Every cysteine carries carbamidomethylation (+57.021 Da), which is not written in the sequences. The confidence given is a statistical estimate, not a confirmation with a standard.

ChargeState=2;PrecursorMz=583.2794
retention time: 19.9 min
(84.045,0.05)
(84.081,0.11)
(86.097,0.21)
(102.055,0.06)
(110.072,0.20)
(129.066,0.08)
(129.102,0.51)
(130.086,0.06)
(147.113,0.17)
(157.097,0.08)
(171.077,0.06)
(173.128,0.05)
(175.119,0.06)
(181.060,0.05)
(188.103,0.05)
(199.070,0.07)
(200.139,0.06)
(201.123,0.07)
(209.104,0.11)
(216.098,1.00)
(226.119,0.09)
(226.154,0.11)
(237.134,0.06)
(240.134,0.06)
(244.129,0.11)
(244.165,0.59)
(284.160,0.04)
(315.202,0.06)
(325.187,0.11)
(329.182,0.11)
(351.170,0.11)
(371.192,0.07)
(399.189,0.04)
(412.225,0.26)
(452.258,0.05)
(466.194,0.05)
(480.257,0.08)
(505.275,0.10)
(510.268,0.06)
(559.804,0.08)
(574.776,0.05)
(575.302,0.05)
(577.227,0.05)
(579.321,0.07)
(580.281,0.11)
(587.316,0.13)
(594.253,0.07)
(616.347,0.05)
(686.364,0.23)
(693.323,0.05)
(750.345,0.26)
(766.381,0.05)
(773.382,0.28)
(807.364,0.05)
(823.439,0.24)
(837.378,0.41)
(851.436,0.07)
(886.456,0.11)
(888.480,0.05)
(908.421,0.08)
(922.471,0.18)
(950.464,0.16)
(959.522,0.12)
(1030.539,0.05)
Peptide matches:
1. TNLSGVQDGM(ox)K 99%
Formula: C46H80N14O19S; Precursor mass error: -0.2 ppm; Share of listed intensity explained: 46%; Cleavages seen: 8 of 10; Protein match: Eukaryotic translation initiation factor 3 subunit M (100114669, A0A7M7LIV1); Taxon: Nasonia vitripennis; Precursor neutral mass: 1164.544 Da; Residues the ladder does not order: T1-N2, G9-M10
Assigned peaks: 84.045 -> imm. Q-NH3 | 84.081 -> imm. K-NH3 | 86.097 -> imm. L/I | 129.102 -> y1-H2O | 130.086 -> y1-NH3 | 147.113 -> y1 | 188.103 -> a2 | 199.070 -> b2-NH3 | 216.098 -> b2 | 329.182 -> b3 | 351.170 -> y3 | 399.189 -> b4-NH3 | 466.194 -> y4 | 577.227 -> y5-NH3 | 594.253 -> y5 | 693.323 -> y6 | 750.345 -> y7 | 773.382 -> y8-CH4SO | 837.378 -> y8 | 950.464 -> y9
Another precursor seems to contribute: GVSVHVSNAAPK, charge 2, m/z 583.32; its peaks: 157.097 -> b2 | 244.129 -> b3 | 244.165 -> y2 | 315.202 -> y3 | 480.257 -> b5 | 579.321 -> b6 | 587.316 -> y6 | 823.439 -> y8 | 851.436 -> b9 | 922.471 -> b10

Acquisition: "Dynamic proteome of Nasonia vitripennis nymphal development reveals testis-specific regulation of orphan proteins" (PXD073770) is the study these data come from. The sample comes from Nasonia vitripennis. The protease used was trypsin. Data were collected on Q Exactive HF.